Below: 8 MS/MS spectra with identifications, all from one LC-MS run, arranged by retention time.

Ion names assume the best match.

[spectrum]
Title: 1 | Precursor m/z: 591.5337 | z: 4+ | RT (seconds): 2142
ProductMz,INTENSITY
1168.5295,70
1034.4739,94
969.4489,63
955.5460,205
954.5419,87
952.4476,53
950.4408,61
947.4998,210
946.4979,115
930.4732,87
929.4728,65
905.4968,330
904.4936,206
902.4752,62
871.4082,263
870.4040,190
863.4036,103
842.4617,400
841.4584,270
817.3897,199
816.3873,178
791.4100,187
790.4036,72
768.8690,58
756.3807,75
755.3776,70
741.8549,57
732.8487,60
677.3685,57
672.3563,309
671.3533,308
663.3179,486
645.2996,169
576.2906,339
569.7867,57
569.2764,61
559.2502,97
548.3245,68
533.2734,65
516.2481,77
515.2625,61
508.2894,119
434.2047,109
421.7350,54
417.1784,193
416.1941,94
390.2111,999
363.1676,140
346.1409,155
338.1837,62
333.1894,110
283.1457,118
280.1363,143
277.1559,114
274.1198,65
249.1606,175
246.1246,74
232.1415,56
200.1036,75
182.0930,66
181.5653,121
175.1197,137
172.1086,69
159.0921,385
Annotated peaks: 175.12 is y1 +R, 232.14 is y2 +G, 333.19 is y3 +T, 390.21 is y4 +G, 576.29 is y5 +W, 663.32 is y6 +S, 863.40 is y8 +AE, 950.44 is y9 +S, 200.10 is b2 +QA, 363.17 is b3 +Y, 434.20 is b4 +A, 533.27 is b5 +V, 280.14 is y5-17^2, 182.09 is b2-18, 346.14 is b3-17, 416.19 is b4-18, 417.18 is b4-17, 515.26 is b5-18, 516.25 is b5-17, 741.85 is b14-18^2, 172.11 is a2, 246.12 is internal SW-28, 274.12 is internal SW, 159.09 is immonium W
Interpretation: QAYAVSEK(+42.01)AGHQTSAESWGTGR
Estimated confidence: 0.99
Close rivals: n/a
PTMs: acetylation on K8; Measured neutral mass: 2362.106 Da

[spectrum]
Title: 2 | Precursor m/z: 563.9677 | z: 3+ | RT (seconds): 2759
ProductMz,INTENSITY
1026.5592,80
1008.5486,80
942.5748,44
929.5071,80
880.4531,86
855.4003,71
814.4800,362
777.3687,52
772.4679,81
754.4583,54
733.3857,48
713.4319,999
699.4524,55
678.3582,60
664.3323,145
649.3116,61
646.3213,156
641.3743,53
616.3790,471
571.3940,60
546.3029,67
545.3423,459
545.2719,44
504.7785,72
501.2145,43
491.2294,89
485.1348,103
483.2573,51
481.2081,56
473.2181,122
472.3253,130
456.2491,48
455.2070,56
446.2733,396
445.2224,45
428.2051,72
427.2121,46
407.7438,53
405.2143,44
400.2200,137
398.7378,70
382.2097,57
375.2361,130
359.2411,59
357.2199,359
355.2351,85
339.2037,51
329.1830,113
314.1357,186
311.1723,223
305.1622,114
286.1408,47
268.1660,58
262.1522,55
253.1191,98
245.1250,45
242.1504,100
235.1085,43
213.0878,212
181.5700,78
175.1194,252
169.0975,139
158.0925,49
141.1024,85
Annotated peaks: 175.12 is y1 +R, 262.15 is y2 +S, 375.24 is y3 +I, 446.27 is y4 +A, 545.34 is y5 +V, 616.38 is y6 +A, 713.43 is y7 +P, 357.22 is y7^2, 814.48 is y8 +T, 407.74 is y8^2, 929.51 is y9 +D, 1026.56 is y10 +P, 329.18 is b3 +GTK(+42.01), 400.22 is b4 +A, 664.33 is b6 +YT, 158.09 is y1-17, 245.13 is y2-17, 398.74 is y8-18^2, 456.25 is y9-18^2, 1008.55 is y10-18, 504.78 is y10-18^2, 311.17 is b3-18, 382.21 is b4-18, 545.27 is b5-18, 646.32 is b6-18, 141.10 is internal PA-28, 169.10 is internal PA, 213.09 is internal PD, 235.11 is internal AY, 242.15 is internal K(+42.01)A, 268.17 is internal PAV, 314.14 is internal TPD, 339.20 is internal PAVA, 355.24 is internal AVAI, 405.21 is internal K(+42.01)AY
Interpretation: GTK(+42.01)AYTPDTPAVAISR
Estimated confidence: 0.90
Close rivals: (+42.01)-GTKAYTPDTPAVAISR, probability 0.10
The site of the modification is ambiguous.
PTMs: acetylation on K3; Taxon: Saccharomyces cerevisiae; Measured neutral mass: 1688.881 Da

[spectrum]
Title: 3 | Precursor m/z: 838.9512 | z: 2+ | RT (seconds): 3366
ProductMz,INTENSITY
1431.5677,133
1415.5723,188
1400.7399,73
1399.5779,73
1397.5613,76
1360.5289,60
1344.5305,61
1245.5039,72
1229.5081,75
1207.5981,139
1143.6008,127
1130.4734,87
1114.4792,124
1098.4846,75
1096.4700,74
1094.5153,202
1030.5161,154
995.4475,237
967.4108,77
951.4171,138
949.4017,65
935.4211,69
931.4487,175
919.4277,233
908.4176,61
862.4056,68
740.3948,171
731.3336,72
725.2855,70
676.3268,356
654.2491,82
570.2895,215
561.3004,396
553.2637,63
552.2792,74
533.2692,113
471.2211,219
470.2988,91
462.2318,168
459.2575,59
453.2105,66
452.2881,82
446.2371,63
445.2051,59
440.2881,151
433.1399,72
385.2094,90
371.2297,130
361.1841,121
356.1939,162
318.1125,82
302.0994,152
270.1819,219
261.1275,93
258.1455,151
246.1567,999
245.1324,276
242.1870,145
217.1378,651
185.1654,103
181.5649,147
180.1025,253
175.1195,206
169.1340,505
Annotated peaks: 175.12 is y1 +R, 446.24 is y4 +PSS, 533.27 is y5 +S, 908.42 is y8 +LM(+15.99)D, 995.45 is y9 +S, 1094.52 is y10 +V, 1207.60 is y11 +L, 470.30 is b4, 731.33 is y7-64, 931.45 is y9-64, 1030.52 is y10-64, 1143.60 is y11-64, 1400.74 is y13-64, 452.29 is b4-18, 185.17 is a2
Interpretation: LVSK(+42.01)LVSLM(+15.99)DSPSSR
Estimated confidence: 0.90
Close rivals: n/a
PTMs: acetylation on K4 and oxidation on M9; Taxon: Saccharomyces cerevisiae; Measured neutral mass: 1675.888 Da

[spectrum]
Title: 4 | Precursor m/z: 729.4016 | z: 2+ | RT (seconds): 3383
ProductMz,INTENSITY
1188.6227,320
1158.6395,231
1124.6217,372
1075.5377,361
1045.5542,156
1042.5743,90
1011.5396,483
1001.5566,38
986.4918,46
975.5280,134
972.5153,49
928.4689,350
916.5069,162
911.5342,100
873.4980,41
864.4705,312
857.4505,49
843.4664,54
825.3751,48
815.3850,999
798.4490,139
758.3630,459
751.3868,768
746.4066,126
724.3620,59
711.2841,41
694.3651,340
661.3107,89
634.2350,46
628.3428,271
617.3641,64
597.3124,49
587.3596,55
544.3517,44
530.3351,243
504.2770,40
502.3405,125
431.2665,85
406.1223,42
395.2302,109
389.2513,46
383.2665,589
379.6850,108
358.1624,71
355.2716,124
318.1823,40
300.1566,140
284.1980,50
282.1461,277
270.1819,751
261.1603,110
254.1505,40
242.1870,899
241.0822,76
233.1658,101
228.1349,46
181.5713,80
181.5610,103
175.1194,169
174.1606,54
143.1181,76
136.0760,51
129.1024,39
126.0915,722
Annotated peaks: 175.12 is y1 +R, 661.31 is y6, 758.36 is y7 +P, 379.69 is y7^2, 815.39 is y8 +G, 928.47 is y9 +I, 1075.54 is y10 +F, 1188.62 is y11 +I, 270.18 is b2 +K(+42.01)V, 383.27 is b3 +I, 530.34 is b4 +F, 597.31 is y6-64, 694.37 is y7-64, 751.39 is y8-64, 864.47 is y9-64, 1011.54 is y10-64, 1124.62 is y11-64, 143.12 is a1, 242.19 is a2, 355.27 is a3, 502.34 is a4, 233.17 is internal IF-28, 261.16 is internal IF, 318.18 is internal FIG, 431.27 is internal IFIG, 126.09 is immonium K(ac)-17
Interpretation: K(+42.01)VIFIGPPGNAM(+15.99)R
Estimated confidence: 0.98
Close rivals: n/a
PTMs: acetylation on K1 and oxidation on M12; Taxon: Saccharomyces cerevisiae; Measured neutral mass: 1456.789 Da

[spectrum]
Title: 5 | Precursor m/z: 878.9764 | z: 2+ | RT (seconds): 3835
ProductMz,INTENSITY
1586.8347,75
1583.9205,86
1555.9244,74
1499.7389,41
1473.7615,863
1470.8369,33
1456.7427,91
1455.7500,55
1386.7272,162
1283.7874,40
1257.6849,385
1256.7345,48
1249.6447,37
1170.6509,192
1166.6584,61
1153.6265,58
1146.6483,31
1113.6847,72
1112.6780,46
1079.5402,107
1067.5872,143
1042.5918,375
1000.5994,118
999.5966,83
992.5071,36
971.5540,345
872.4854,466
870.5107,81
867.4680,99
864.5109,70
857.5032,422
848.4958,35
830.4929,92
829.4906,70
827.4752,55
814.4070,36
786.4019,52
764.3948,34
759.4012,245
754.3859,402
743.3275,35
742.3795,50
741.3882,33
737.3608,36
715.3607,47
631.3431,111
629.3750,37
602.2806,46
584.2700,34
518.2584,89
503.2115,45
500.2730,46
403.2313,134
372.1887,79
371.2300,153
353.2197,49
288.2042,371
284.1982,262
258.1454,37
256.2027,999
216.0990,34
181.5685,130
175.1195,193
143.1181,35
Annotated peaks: 175.12 is y1 +R, 288.20 is y2 +L, 403.23 is y3 +D, 518.26 is y4 +D, 631.34 is y5 +L, 759.40 is y6 +Q, 872.49 is y7 +I, 971.55 is y8 +V, 1042.59 is y9 +A, 1170.65 is y10 +Q, 1257.68 is y11 +S, 1386.73 is y12 +E, 1473.76 is y13 +S, 1586.83 is y14 +I, 284.20 is b2 +K(+42.01)I, 371.23 is b3 +S, 500.27 is b4 +E, 715.36 is b6 +SQ, 786.40 is b7 +A, 741.39 is y6-18, 742.38 is y6-17, 1153.63 is y10-17, 1455.75 is y13-18, 1456.74 is y13-17, 353.22 is b3-18, 867.47 is b8-18, 143.12 is a1, 256.20 is a2, 216.10 is internal SQ
Interpretation: K(+42.01)ISESQAVIQLDDLR
Estimated confidence: 0.99
Close rivals: n/a
PTMs: acetylation on K1; Taxon: Saccharomyces cerevisiae; Measured neutral mass: 1755.938 Da

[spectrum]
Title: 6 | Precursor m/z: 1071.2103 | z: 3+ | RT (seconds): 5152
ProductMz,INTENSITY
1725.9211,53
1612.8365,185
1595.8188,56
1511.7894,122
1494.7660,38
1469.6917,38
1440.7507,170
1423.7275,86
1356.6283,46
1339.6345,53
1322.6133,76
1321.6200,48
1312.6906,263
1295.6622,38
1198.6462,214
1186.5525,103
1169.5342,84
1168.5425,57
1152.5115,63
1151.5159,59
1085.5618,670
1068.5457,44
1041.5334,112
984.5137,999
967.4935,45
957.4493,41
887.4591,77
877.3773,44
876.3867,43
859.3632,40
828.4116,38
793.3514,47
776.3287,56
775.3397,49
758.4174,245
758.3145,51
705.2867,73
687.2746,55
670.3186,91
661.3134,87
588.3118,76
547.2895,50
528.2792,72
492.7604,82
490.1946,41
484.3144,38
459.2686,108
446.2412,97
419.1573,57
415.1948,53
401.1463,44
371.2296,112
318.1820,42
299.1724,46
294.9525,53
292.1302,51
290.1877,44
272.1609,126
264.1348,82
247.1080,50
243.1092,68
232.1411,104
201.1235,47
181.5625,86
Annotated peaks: 232.14 is y2 +GR, 459.27 is y4 +NI, 588.31 is y5 +E, 758.42 is y7 +GL, 887.46 is y8 +E, 984.51 is y9 +P, 492.76 is y9^2, 1085.56 is y10 +T, 1198.65 is y11 +I, 1312.69 is y12 +N, 1440.75 is y13 +Q, 1511.79 is y14 +A, 1612.84 is y15 +T, 1725.92 is y16 +I, 292.13 is b2 +QY, 793.35 is b8, 1169.53 is b11 +TFQ, 1339.63 is b12 +K(+42.01), 670.32 is b12^2, 967.49 is y9-17, 1295.66 is y12-17, 1423.73 is y13-17, 1494.77 is y14-17, 1595.82 is y15-17, 419.16 is b4-17, 490.19 is b5-17, 705.29 is b7-17, 775.34 is b8-18, 776.33 is b8-17, 876.39 is b9-18, 877.38 is b9-17, 1151.52 is b11-18, 1321.62 is b12-18, 1322.61 is b12-17, 661.31 is b12-18^2, 264.13 is a2, 243.11 is internal QN, 290.19 is internal K(+42.01)F-28, 299.17 is internal QK(+42.01), 318.18 is internal K(+42.01)F, 415.19 is internal TAQN, 446.24 is internal FQK(+42.01), 547.29 is internal TFQK(+42.01), 1152.51 is b11-18 13C
Interpretation: QYSGANTATFQK(+42.01)FITAQNITPEGLENIGR
Estimated confidence: 0.99
Close rivals: n/a
PTMs: acetylation on K12; Taxon: Saccharomyces cerevisiae; Measured neutral mass: 3210.609 Da

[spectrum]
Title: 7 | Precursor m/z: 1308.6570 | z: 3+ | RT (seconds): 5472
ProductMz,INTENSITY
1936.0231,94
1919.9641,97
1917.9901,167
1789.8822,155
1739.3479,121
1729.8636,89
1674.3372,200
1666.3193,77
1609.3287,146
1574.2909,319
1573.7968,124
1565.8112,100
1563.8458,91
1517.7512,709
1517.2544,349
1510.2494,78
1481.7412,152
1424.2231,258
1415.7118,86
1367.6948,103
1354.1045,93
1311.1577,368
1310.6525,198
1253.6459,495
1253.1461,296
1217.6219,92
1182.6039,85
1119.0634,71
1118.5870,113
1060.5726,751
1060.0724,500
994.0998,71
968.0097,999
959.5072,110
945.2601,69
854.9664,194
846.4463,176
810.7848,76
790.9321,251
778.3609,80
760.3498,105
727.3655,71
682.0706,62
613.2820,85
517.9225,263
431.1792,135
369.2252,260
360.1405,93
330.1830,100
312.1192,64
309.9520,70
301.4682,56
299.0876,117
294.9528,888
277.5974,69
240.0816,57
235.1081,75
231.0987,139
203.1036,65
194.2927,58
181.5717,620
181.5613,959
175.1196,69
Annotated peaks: 175.12 is y1 +R, 369.23 is y3 +PP, 790.93 is y13^2, 854.97 is y14^2 +Q, 968.01 is y16^2 +PE, 1060.07 is y18^2 +AI, 1217.62 is y21^2 +AED, 1253.15 is y22^2 +A, 1310.65 is y23^2 +D, 1424.22 is y25^2 +NL, 1481.74 is y26^2 +D, 1517.25 is y27^2 +A, 1573.80 is y28^2 +I, 1609.33 is y29^2 +A, 235.11 is b2 +FS, 778.36 is b7, 1563.85 is y13-17, 846.45 is y14-17^2, 1917.99 is y16-17, 959.51 is y16-17^2, 1415.71 is y25-17^2, 330.18 is b3-18, 760.35 is b7-18, 360.14 is internal TEE, 431.18 is internal TEEA, 1060.57 is y18^2 13C, 1253.65 is y22^2 13C, 1311.16 is y23^2 13C, 1517.75 is y27^2 13C, 1574.29 is y28^2 13C
Interpretation: FSITEEAIADNLDAAEDAIPEQPLEQK(+42.01)LMSSRPPR
Estimated confidence: 0.90
Close rivals: n/a
PTMs: acetylation on K27; Taxon: Saccharomyces cerevisiae; Measured neutral mass: 3922.949 Da

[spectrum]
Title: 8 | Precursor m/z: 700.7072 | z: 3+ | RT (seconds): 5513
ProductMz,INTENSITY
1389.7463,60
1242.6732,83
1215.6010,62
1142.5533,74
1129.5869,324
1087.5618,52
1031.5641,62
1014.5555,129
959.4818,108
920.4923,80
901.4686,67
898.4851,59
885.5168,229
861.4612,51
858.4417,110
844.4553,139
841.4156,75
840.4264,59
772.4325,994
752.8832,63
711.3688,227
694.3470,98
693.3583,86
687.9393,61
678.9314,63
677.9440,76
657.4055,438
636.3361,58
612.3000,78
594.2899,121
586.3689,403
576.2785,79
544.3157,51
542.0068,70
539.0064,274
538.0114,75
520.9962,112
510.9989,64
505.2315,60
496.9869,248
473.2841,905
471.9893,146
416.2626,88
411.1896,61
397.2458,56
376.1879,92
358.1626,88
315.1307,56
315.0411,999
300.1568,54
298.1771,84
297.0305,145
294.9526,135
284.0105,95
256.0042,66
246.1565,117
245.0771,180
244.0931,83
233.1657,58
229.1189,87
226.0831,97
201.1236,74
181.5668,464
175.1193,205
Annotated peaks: 175.12 is y1 +R, 246.16 is y2 +A, 416.26 is y3 +K(+42.01), 473.28 is y4 +G, 586.37 is y5 +I, 657.41 is y6 +A, 772.43 is y7 +D, 885.52 is y8 +I, 1014.56 is y9 +E, 1129.59 is y10 +D, 1242.67 is y11 +I, 1389.75 is y12 +F, 244.09 is b2 +EN, 315.13 is b3 +A, 612.30 is b6 +PSI, 711.37 is b7 +V, 858.44 is b8 +F, 1215.60 is b11 +IDE, 920.49 is y17-17^2, 226.08 is b2-18, 594.29 is b6-18, 693.36 is b7-18, 694.35 is b7-17, 840.43 is b8-18, 841.42 is b8-17, 201.12 is internal SI, 229.12 is internal ID, 245.08 is internal DE, 298.18 is internal PSI, 300.16 is internal IDA, 358.16 is internal IDE, 376.19 is internal FID, 397.25 is internal PSIV, 505.23 is internal FIDE, 544.32 is internal PSIVF
Interpretation: ENAPSIVFIDEIDAIGK(+42.01)AR
Estimated confidence: 0.99
Close rivals: n/a
PTMs: acetylation on K17; Taxon: Saccharomyces cerevisiae; Measured neutral mass: 2099.100 Da

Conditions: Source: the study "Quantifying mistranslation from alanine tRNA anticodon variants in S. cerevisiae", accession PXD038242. The sample under study is from Saccharomyces cerevisiae. Experimental condition: material: cells; medium: medium lacking leucine and uracil. Enzymatic digestion was performed using trypsin. Which instrument and fragmentation? Orbitrap Eclipse and HCD.